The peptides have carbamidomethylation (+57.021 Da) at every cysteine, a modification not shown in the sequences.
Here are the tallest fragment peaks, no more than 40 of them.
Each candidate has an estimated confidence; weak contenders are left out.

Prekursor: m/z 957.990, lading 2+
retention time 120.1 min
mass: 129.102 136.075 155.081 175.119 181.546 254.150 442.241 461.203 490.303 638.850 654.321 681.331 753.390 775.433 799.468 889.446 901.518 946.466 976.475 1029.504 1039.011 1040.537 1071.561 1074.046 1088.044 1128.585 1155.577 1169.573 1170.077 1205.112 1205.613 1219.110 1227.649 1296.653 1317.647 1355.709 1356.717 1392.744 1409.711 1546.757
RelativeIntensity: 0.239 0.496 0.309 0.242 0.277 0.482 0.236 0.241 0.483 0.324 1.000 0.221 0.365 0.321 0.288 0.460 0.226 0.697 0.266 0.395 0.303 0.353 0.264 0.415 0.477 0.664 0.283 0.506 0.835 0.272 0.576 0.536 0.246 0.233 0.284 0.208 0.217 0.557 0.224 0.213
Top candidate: SPFEVQVGPEAGMQK[Propionyl]VR
ID confidence: doubtful
Measured neutral mass: 1913.965 Da
Peak labels: [(175.119, "y(1)"), (461.203, "b(4)"), (1071.561, "y(9)"), (1128.585, "y(10)"), (1227.649, "y(11)"), (1355.709, "y(12)"), (1356.717, "y(12) 13C")]

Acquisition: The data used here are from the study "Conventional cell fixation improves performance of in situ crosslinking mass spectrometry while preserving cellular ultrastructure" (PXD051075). The study covers Escherichia coli and Homo sapiens. Sample conditions: strain: A549; material: cells; treatment: no fixation; dose: 1 mM labeling reagent; time: 30 min labeling; medium: Ham's F-12K with 10% FBS. Protein digestion was performed with trypsin. Precursors were fragmented using HCD; instrument: Orbitrap Eclipse.